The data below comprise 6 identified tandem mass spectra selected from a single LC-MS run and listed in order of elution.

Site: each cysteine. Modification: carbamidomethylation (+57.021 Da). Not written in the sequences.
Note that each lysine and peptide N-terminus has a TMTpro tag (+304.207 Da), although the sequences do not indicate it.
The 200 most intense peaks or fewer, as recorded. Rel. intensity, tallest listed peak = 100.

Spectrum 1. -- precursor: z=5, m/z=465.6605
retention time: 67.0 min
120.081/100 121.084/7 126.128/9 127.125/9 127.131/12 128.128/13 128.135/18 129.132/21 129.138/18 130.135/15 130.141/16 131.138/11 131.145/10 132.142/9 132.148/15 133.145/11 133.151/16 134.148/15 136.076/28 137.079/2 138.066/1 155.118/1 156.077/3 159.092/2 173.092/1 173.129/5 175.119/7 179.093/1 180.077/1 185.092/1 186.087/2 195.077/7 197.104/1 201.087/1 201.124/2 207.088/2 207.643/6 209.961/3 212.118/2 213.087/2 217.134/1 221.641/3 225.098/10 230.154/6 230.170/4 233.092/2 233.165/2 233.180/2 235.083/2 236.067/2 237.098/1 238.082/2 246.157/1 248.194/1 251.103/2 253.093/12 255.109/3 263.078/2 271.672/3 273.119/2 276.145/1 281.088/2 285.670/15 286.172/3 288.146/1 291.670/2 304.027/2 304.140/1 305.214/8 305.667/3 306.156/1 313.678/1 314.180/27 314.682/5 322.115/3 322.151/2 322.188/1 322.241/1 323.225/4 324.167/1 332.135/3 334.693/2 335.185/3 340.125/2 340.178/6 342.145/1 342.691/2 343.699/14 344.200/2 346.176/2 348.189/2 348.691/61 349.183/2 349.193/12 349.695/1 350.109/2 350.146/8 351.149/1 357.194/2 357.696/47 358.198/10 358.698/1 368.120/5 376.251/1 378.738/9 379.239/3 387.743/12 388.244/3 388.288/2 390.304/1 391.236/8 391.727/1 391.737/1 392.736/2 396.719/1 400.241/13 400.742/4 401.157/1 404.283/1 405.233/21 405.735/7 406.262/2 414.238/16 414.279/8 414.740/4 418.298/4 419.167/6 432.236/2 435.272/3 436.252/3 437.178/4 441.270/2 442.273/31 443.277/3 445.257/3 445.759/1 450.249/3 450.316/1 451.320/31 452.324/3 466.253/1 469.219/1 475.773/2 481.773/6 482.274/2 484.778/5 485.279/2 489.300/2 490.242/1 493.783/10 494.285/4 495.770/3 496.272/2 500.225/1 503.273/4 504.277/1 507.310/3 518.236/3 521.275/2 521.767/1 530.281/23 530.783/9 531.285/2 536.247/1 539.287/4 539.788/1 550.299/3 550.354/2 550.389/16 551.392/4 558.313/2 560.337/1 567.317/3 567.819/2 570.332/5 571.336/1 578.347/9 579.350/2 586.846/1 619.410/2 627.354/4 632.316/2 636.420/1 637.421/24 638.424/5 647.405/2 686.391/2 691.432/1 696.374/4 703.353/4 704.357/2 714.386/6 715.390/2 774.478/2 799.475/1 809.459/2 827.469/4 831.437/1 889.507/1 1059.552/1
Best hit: HQGSLYSLFPDHSVK isolated at M+1 (prob. 99%)
Ion assignments: 120.081 = F immonium, 121.084 = F immonium isotope, 126.128 = reporter ion, 127.125 = reporter ion, 127.131 = reporter ion, 128.128 = reporter ion, 128.135 = reporter ion, 129.132 = reporter ion, 129.138 = reporter ion, 130.135 = reporter ion, 130.141 = reporter ion, 131.138 = reporter ion, 131.145 = reporter ion, 132.142 = reporter ion, 132.148 = reporter ion, 133.145 = reporter ion, 133.151 = reporter ion, 134.148 = reporter ion, 136.076 = Y immonium, 137.079 = Y immonium isotope, 173.129 = int SL-CO, 185.092 = int PD-CO, 186.087 = int QG, 197.104 = int HS-CO, 201.124 = int SL, 207.088 = int HS-H2O, 213.087 = int PD, 221.641 = b1++, 225.098 = int HS, 233.092 = int YS-H2O, 251.103 = int YS, 253.093 = int DH, 255.109 = int QGS-H2O, 273.119 = int QGS, 285.670 = b2++, 286.172 = b2++ isotope, 305.214 = cleaved tag, 305.667 = b3-NH3++, 306.156 = int HSV-H2O, 314.180 = b3++, 314.682 = b3++ isotope, 322.115 = int DHS-H2O, 324.167 = int HSV, 340.125 = int DHS, 348.189 = int SLF, 348.691 = b4-H2O++, 349.183 = b4-NH3++, 349.193 = b4-H2O++ isotope, 349.695 = b4-H2O++ 2nd isotope, 350.146 = int PDH, 351.149 = int PDH isotope, 357.696 = b4++, 358.198 = b4++ isotope, 358.698 = b4++ 2nd isotope, 378.738 = y4-H2O++, 379.239 = y4-H2O++ isotope, 387.743 = y4++, 388.244 = y4++ isotope, 405.233 = b5-H2O++, 405.735 = b5-H2O++ isotope, 414.238 = b5++, 414.279 = a1, 414.740 = b5++ isotope, 436.252 = y5-H2O++, 437.178 = int PDHS, 442.273 = b1, 443.277 = b1 isotope, 445.257 = y5++, 445.759 = y5++ isotope, 451.320 = y1, 452.324 = y1 isotope, 484.778 = y6-H2O++, 485.279 = y6-H2O++ isotope, 493.783 = y6++, 494.285 = y6++ isotope, 495.770 = b6++, 496.272 = b6++ isotope, 530.281 = b7-H2O++, 530.783 = b7-H2O++ isotope, 531.285 = b7-H2O++ 2nd isotope, 536.247 = int PDHSV, 539.287 = b7++, 539.788 = b7++ isotope, 550.389 = y2, 551.392 = y2 isotope, 558.313 = y7-H2O++, 567.317 = y7++, 567.819 = y7++ isotope, 570.332 = b2, 571.336 = b2 isotope, 619.410 = y3-H2O, 627.354 = b3, 637.421 = y3, 638.424 = y3 isotope, 686.391 = a4, 696.374 = b4-H2O, 714.386 = b4, 715.390 = b4 isotope, 774.478 = y4, 799.475 = a5, 809.459 = b5-H2O, 827.469 = b5, 889.507 = y5, 1059.552 = b7-H2O

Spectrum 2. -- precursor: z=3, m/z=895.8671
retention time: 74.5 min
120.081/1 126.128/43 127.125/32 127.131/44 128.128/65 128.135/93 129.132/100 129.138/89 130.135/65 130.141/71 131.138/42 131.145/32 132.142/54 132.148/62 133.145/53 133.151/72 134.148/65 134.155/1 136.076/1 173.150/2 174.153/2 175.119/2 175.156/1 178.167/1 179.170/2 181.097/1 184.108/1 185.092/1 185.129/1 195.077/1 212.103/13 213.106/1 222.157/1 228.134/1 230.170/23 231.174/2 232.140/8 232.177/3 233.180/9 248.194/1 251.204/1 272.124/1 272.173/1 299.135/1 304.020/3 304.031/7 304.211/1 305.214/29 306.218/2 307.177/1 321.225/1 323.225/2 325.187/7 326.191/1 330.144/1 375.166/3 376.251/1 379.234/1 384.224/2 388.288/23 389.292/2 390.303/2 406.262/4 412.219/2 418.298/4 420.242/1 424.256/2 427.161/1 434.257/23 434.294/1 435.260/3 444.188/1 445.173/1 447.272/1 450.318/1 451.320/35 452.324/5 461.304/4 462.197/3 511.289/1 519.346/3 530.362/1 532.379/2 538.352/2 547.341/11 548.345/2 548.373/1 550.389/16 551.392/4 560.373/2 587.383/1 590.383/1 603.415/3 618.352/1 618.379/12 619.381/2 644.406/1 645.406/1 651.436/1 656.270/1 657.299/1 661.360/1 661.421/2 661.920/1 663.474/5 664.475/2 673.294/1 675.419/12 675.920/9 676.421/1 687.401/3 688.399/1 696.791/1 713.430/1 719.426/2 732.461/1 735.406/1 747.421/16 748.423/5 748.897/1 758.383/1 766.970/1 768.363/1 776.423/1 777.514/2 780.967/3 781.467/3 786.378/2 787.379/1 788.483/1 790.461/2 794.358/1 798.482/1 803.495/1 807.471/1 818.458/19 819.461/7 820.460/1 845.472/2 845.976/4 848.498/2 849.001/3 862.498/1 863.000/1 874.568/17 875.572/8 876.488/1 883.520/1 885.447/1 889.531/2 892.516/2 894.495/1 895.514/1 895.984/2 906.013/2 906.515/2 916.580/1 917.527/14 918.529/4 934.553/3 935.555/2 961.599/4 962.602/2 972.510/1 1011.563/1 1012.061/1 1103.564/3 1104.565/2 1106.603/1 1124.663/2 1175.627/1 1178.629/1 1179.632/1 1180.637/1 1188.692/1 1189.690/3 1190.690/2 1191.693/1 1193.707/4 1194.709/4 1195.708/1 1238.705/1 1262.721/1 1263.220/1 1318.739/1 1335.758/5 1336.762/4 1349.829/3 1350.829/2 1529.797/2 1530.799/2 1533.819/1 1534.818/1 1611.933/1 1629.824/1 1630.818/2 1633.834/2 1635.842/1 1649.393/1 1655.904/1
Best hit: ELAEAVKPNYSPNIVK isolated at M+1 (prob. 99%)
Ion assignments: 126.128 = reporter ion, 127.125 = reporter ion, 127.131 = reporter ion, 128.128 = reporter ion, 128.135 = reporter ion, 129.132 = reporter ion, 129.138 = reporter ion, 130.135 = reporter ion, 130.141 = reporter ion, 131.138 = reporter ion, 131.145 = reporter ion, 132.142 = reporter ion, 132.148 = reporter ion, 133.145 = reporter ion, 133.151 = reporter ion, 134.148 = reporter ion, 134.155 = reporter ion, 136.076 = Y immonium, 184.108 = int PN-CO, 185.092 = int SP, 185.129 = int LA, 212.103 = int PN, 213.106 = int PN isotope, 228.134 = int NI, 272.124 = int AEA, 299.135 = int SPN, 305.214 = cleaved tag, 306.218 = cleaved tag isotope, 325.187 = int PNI, 326.191 = int PNI isotope, 375.166 = int PNY, 406.262 = a1, 412.219 = int SPNI, 424.256 = int PNIV, 434.257 = b1, 434.294 = y1-NH3, 435.260 = b1 isotope, 451.320 = y1, 452.324 = y1 isotope, 462.197 = int PNYS, 519.346 = a2, 530.362 = int KP, 532.379 = y2-H2O, 547.341 = b2, 548.345 = b2 isotope, 550.389 = y2, 551.392 = y2 isotope, 590.383 = a3, 603.415 = int AVK, 618.379 = b3, 619.381 = b3 isotope, 644.406 = int KPN, 645.406 = int KPN isotope, 663.474 = y3, 664.475 = y3 isotope, 673.294 = int PNYSPN, 675.419 = b7++, 675.920 = b7++ isotope, 676.421 = b7++ 2nd isotope, 719.426 = a4, 732.461 = int EAVK, 747.421 = b4, 748.423 = b4 isotope, 777.514 = y4, 780.967 = b9++, 781.467 = b9++ isotope, 790.461 = a5, 807.471 = int KPNY, 818.458 = b5, 819.461 = b5 isotope, 820.460 = b5 2nd isotope, 862.498 = b10++, 863.000 = b10++ isotope, 874.568 = y5, 875.572 = y5 isotope, 889.531 = parent-H2O+++, 906.013 = b11++, 906.515 = b11++ isotope, 917.527 = b6, 918.529 = b6 isotope, 961.599 = y6, 962.602 = y6 isotope, 1011.563 = b13++, 1012.061 = b13++ isotope, 1124.663 = y7, 1238.705 = y8, 1318.739 = y9-NH3, 1335.758 = y9, 1336.762 = y9 isotope, 1349.829 = b7, 1350.829 = b7 isotope

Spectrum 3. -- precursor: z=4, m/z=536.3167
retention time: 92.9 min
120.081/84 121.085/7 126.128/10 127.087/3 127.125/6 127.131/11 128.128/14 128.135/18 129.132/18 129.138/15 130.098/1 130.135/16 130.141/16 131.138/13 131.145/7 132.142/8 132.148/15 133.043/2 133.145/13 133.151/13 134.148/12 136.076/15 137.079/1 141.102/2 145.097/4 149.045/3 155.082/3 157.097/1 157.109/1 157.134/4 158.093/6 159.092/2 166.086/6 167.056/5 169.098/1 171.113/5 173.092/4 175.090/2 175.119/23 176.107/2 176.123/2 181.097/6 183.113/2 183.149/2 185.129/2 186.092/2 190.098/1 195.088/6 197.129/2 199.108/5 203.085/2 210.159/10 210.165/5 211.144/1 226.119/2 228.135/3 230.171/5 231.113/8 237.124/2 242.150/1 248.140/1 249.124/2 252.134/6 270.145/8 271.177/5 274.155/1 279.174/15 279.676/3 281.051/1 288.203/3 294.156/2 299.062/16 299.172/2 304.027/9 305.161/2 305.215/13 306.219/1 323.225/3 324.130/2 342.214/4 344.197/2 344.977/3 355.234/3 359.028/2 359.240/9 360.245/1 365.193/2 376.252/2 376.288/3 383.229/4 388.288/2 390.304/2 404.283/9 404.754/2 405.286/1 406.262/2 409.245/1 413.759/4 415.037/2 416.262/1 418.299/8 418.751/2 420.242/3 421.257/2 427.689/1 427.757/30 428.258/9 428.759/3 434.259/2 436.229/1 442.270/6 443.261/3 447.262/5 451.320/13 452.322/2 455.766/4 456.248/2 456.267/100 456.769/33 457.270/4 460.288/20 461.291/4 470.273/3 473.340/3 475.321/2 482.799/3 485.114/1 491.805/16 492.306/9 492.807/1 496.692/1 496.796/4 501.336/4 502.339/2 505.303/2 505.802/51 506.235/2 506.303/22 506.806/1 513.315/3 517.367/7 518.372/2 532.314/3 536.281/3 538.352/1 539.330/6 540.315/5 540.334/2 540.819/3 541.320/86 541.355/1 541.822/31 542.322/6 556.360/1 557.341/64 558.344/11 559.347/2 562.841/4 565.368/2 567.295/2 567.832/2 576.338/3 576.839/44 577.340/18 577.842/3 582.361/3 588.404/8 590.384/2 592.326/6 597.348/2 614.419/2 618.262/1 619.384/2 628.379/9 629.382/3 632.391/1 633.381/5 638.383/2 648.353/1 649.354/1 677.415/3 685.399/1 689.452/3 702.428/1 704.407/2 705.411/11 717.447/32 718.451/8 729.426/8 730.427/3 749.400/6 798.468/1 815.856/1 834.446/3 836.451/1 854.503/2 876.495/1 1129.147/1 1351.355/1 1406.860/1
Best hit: VLAEHGVAALFTAPTAIR isolated at M+1 (prob. 99%)
Ion assignments: 120.081 = F immonium, 121.085 = F immonium isotope, 126.128 = reporter ion, 127.125 = reporter ion, 127.131 = reporter ion, 128.128 = reporter ion, 128.135 = reporter ion, 129.132 = reporter ion, 129.138 = reporter ion, 130.135 = reporter ion, 130.141 = reporter ion, 131.138 = reporter ion, 131.145 = reporter ion, 132.142 = reporter ion, 132.148 = reporter ion, 133.145 = reporter ion, 133.151 = reporter ion, 134.148 = reporter ion, 141.102 = int AP-CO, 145.097 = int TA-CO, 155.082 = int TA-H2O, 157.097 = int GV, 157.109 = y1-H2O, 157.134 = int LA-CO, 158.093 = y1-NH3, 169.098 = int AP, 171.113 = int VA, 173.092 = int TA, 175.119 = y1, 176.123 = y1 isotope, 181.097 = int PT-H2O, 185.129 = int LA, 195.088 = int HG, 199.108 = int PT, 228.135 = int GVA, 231.113 = int FT-H2O, 242.150 = int VAA, 249.124 = int FT, 252.134 = int TAP-H2O, 270.145 = int TAP, 271.177 = y2-NH3, 279.174 = y5++, 279.676 = y5++ isotope, 288.203 = y2, 294.156 = int HGV, 299.172 = int GVAA, 305.215 = cleaved tag, 306.219 = cleaved tag isotope, 324.130 = int EHG, 342.214 = y3-NH3, 355.234 = int VAAL, 359.240 = y3, 360.245 = y3 isotope, 365.193 = int HGVA, 376.288 = a1, 383.229 = int PTAI, 404.283 = b1, 405.286 = b1 isotope, 418.751 = b5-H2O++, 427.757 = b5++, 428.258 = b5++ isotope, 428.759 = b5++ 2nd isotope, 443.261 = y4-NH3, 447.262 = b6-H2O++, 456.267 = b6++, 456.769 = b6++ isotope, 457.270 = b6++ 2nd isotope, 460.288 = y4, 461.291 = y4 isotope, 496.796 = b7-H2O++, 505.802 = b7++, 506.303 = b7++ isotope, 506.806 = b7++ 2nd isotope, 517.367 = b2, 518.372 = b2 isotope, 532.314 = b8-H2O++, 539.330 = y5-H2O, 540.315 = y5-NH3, 540.334 = y5-H2O isotope, 541.320 = b8++, 541.822 = b8++ isotope, 542.322 = b8++ 2nd isotope, 557.341 = y5, 558.344 = y5 isotope, 559.347 = y5 2nd isotope, 567.832 = b9-H2O++, 576.839 = b9++, 577.340 = b9++ isotope, 577.842 = b9++ 2nd isotope, 588.404 = b3, 628.379 = y6, 629.382 = y6 isotope, 633.381 = b10++, 689.452 = a4, 717.447 = b4, 718.451 = b4 isotope, 729.426 = y7, 730.427 = y7 isotope, 854.503 = b5, 876.495 = y8

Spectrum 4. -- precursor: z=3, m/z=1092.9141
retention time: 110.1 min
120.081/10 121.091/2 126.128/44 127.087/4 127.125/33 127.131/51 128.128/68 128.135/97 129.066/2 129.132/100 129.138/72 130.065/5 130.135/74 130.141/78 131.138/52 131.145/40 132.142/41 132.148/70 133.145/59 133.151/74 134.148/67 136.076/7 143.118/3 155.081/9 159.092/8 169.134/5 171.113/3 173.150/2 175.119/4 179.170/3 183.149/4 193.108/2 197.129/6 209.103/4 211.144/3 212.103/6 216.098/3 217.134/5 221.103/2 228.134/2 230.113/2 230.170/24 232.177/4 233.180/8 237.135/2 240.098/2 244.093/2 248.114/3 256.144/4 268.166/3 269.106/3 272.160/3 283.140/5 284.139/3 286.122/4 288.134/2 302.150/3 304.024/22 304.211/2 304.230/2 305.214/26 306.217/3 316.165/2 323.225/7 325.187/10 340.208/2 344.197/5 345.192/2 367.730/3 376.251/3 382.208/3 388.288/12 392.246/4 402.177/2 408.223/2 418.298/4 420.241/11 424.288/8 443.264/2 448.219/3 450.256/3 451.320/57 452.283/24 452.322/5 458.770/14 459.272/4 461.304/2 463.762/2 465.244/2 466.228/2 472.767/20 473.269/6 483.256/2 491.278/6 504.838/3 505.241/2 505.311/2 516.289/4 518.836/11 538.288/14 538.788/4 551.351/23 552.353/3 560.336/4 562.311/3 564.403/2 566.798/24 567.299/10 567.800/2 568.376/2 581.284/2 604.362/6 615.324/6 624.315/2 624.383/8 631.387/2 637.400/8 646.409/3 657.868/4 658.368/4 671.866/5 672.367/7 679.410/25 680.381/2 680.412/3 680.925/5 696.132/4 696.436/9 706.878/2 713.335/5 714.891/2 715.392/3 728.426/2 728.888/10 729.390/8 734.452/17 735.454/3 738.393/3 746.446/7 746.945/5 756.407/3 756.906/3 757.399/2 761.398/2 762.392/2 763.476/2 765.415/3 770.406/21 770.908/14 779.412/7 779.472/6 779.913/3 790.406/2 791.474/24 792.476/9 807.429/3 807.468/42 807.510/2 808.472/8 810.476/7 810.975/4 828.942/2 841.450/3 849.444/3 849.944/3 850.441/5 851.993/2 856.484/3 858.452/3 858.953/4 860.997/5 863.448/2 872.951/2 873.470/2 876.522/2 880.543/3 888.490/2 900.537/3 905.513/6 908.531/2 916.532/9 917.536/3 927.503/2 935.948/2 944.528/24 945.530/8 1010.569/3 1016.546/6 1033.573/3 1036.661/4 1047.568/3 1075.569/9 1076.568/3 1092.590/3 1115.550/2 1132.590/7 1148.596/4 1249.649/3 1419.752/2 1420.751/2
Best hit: FVQQHMGPLNTWIGLTDQNGPWK isolated at M+1 (prob. 99%)
Ion assignments: 120.081 = F immonium, 126.128 = reporter ion, 127.087 = int GP-CO, 127.125 = reporter ion, 127.131 = reporter ion, 128.128 = reporter ion, 128.135 = reporter ion, 129.132 = reporter ion, 129.138 = reporter ion, 130.135 = reporter ion, 130.141 = reporter ion, 131.138 = reporter ion, 131.145 = reporter ion, 132.142 = reporter ion, 132.148 = reporter ion, 133.145 = reporter ion, 133.151 = reporter ion, 134.148 = reporter ion, 143.118 = int IG-CO, 155.081 = int GP, 159.092 = W immonium, 171.113 = int IG, 183.149 = int PL-CO, 211.144 = int PL, 216.098 = int NT, 228.134 = int VQ, 244.093 = int DQ, 256.144 = int PW-CO, 268.166 = int GPL, 269.106 = int HM, 272.160 = int GLT, 284.139 = int PW, 286.122 = int MGP, 288.134 = int TW, 305.214 = cleaved tag, 306.217 = cleaved tag isotope, 325.187 = int PLN, 367.730 = y3++, 382.208 = int GPLN, 402.177 = int NTW, 424.288 = a1, 451.320 = y1, 452.283 = b1, 452.322 = y1 isotope, 463.762 = b5-H2O++, 472.767 = b5++, 473.269 = b5++ isotope, 538.288 = b6++, 538.788 = b6++ isotope, 551.351 = b2, 552.353 = b2 isotope, 566.798 = b7++, 567.299 = b7++ isotope, 567.800 = b7++ 2nd isotope, 615.324 = b8++, 637.400 = y2, 671.866 = b9++, 672.367 = b9++ isotope, 679.410 = b3, 680.412 = b3 isotope, 728.888 = b10++, 729.390 = b10++ isotope, 734.452 = y3, 735.454 = y3 isotope, 770.406 = b11-H2O++, 770.908 = b11-H2O++ isotope, 779.412 = b11++, 779.472 = a4, 779.913 = b11++ isotope, 791.474 = y4, 792.476 = y4 isotope, 807.468 = b4, 808.472 = b4 isotope, 863.448 = b12-H2O++, 888.490 = y5-NH3, 905.513 = y5, 916.532 = a5, 917.536 = a5 isotope, 927.503 = b5-NH3, 944.528 = b5, 945.530 = b5 isotope, 1016.546 = y6-NH3, 1033.573 = y6, 1047.568 = a6, 1075.569 = b6, 1076.568 = b6 isotope, 1132.590 = b7, 1148.596 = y7, 1249.649 = y8, 1419.752 = y10, 1420.751 = y10 isotope

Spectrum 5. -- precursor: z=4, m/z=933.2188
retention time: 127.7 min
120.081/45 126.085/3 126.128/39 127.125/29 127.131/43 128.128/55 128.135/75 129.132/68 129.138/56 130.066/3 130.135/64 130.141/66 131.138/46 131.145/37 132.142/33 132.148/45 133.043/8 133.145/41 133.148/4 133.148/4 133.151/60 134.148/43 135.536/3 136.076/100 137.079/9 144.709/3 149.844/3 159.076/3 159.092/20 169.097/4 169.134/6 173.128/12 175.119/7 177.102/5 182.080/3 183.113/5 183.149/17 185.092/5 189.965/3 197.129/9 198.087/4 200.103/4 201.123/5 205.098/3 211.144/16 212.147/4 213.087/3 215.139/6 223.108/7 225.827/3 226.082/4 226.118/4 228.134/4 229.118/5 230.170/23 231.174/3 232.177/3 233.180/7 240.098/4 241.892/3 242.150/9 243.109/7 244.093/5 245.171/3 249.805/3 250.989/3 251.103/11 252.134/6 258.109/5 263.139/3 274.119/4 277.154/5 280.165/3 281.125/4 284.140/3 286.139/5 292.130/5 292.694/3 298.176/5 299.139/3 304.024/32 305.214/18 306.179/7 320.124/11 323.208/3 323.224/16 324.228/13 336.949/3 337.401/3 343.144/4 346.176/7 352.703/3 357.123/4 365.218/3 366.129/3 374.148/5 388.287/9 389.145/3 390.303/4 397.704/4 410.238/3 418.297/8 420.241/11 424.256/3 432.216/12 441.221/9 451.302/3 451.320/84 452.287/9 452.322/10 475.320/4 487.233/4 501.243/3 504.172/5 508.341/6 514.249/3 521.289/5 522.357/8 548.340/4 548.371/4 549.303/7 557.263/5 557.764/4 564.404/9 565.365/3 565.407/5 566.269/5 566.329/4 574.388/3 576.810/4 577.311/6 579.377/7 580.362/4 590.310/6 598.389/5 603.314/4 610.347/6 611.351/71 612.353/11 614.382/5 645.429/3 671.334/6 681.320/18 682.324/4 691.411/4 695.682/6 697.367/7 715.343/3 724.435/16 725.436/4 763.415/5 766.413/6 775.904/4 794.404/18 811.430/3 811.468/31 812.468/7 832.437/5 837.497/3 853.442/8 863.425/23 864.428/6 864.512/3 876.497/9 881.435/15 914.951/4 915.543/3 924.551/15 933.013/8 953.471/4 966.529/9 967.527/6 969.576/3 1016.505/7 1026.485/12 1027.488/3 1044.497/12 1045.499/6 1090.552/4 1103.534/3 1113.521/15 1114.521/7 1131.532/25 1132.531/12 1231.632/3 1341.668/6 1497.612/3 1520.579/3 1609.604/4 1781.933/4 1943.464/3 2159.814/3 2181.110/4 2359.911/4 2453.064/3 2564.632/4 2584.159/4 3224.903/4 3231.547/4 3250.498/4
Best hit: DTCLSYSPLLQNM[+15.9949]IDGFSDYYLSLCK isolated at M+2 (prob. 85%); alternatively none of these (prob. 15%)
Ion assignments: 120.081 = F immonium, 126.128 = reporter ion, 127.125 = reporter ion, 127.131 = reporter ion, 128.128 = reporter ion, 128.135 = reporter ion, 129.132 = reporter ion, 129.138 = reporter ion, 130.135 = reporter ion, 130.141 = reporter ion, 131.138 = reporter ion, 131.145 = reporter ion, 132.142 = reporter ion, 132.148 = reporter ion, 133.043 = C(cam) immonium, 133.145 = reporter ion, 133.148 = reporter ion, 133.148 = reporter ion, 133.151 = reporter ion, 134.148 = reporter ion, 136.076 = Y immonium, 137.079 = Y immonium isotope, 173.128 = int LS-CO, 177.102 = int GF-CO, 183.113 = int LS-H2O, 183.149 = int PL-CO, 185.092 = int SP, 201.123 = int LS, 205.098 = int GF, 211.144 = int PL, 212.147 = int PL isotope, 223.108 = int SY-CO, 229.118 = int ID, 242.150 = int LQ, 243.109 = int QN, 251.103 = int SY, 274.119 = int GFS-H2O, 277.154 = int YL, 280.165 = int SPL-H2O, 286.139 = int IDG, 292.130 = int GFS, 298.176 = int SPL, 305.214 = cleaved tag, 306.179 = y2++, 320.124 = int DGF, 324.228 = int PLL, 366.129 = int SDY, 420.241 = b1, 451.320 = y1, 452.287 = int PLLQ, 452.322 = y1 isotope, 521.289 = b2, 566.329 = int PLLQN, 611.351 = y2, 612.353 = y2 isotope, 681.320 = b3, 682.324 = b3 isotope, 724.435 = y3, 725.436 = y3 isotope, 766.413 = a4, 794.404 = b4, 811.468 = y4, 812.468 = y4 isotope, 853.442 = a5, 863.425 = b5-H2O, 864.428 = b5-H2O isotope, 881.435 = b5, 924.551 = y5, 1016.505 = a6, 1026.485 = b6-H2O, 1027.488 = b6-H2O isotope, 1044.497 = b6, 1045.499 = b6 isotope, 1103.534 = a7, 1113.521 = b7-H2O, 1114.521 = b7-H2O isotope, 1131.532 = b7, 1132.531 = b7 isotope, 1341.668 = b9

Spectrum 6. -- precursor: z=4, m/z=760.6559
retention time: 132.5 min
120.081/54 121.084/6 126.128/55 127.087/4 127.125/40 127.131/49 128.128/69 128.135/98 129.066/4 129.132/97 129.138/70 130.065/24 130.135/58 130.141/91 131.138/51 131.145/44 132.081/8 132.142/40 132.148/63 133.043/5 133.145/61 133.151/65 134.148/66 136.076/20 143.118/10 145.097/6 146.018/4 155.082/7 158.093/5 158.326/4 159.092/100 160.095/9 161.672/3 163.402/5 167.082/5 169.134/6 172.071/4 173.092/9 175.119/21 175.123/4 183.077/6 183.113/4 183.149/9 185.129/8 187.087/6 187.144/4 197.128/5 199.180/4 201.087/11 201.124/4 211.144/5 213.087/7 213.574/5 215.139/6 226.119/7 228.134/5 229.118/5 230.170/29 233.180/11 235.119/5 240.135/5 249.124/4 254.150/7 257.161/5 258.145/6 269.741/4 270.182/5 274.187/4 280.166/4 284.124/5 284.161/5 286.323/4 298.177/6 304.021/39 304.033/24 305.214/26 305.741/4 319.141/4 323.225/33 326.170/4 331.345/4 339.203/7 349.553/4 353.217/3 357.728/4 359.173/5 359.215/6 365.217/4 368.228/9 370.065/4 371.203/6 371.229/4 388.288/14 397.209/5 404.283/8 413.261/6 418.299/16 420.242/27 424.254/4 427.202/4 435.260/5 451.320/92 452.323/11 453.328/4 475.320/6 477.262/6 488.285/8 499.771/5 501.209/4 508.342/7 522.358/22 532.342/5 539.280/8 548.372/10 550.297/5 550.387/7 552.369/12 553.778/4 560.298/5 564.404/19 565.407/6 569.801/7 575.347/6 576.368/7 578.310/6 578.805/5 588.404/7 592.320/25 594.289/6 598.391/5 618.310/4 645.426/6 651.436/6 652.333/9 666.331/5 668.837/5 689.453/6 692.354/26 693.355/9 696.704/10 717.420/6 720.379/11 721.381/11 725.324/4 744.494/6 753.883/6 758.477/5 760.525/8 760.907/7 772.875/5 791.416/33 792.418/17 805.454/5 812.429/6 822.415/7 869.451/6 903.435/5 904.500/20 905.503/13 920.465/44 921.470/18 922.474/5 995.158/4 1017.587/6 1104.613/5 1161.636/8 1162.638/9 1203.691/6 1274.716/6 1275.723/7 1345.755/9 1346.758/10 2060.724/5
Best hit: N[+0.9840]GTNLDWATAETLALGSLLAQGFNVR isolated at M+2 (prob. 90%)
Ion assignments: 120.081 = F immonium, 121.084 = F immonium isotope, 126.128 = reporter ion, 127.125 = reporter ion, 127.131 = reporter ion, 128.128 = reporter ion, 128.135 = reporter ion, 129.132 = reporter ion, 129.138 = reporter ion, 130.135 = reporter ion, 130.141 = reporter ion, 131.138 = reporter ion, 131.145 = reporter ion, 132.142 = reporter ion, 132.148 = reporter ion, 133.145 = reporter ion, 133.151 = reporter ion, 134.148 = reporter ion, 158.093 = y1-NH3, 159.092 = W immonium, 160.095 = W immonium isotope, 175.119 = y1, 240.135 = int LGS-H2O, 257.161 = y2-NH3, 258.145 = int LGS, 274.187 = y2, 305.214 = cleaved tag, 319.141 = int GFN, 359.173 = int WAT, 371.203 = y3-NH3, 371.229 = int LGSL, 420.242 = b1, 477.262 = b2, 560.298 = b3-H2O, 578.310 = b3, 592.320 = y5, 692.354 = b4, 693.355 = b4 isotope, 720.379 = y6, 721.381 = y6 isotope, 791.416 = y7, 792.418 = y7 isotope, 903.435 = b6-NH3, 904.500 = y8, 905.503 = y8 isotope, 920.465 = b6, 921.470 = b6 isotope, 922.474 = b6 2nd isotope, 1017.587 = y9, 1104.613 = y10, 1161.636 = y11, 1162.638 = y11 isotope, 1274.716 = y12, 1275.723 = y12 isotope, 1345.755 = y13, 1346.758 = y13 isotope

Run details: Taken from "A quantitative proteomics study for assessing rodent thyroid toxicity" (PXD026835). The sample originates from Rattus norvegicus. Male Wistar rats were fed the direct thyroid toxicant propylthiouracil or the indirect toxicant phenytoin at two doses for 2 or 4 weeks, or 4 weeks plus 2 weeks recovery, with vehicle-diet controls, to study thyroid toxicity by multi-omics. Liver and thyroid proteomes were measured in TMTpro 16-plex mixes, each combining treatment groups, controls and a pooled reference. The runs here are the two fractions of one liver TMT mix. Experimental condition: strain: Wistar (RjHan:WI), male; material: liver; fraction: 1. Protease: trypsin. Instrument and fragmentation method: Q Exactive HF, HCD.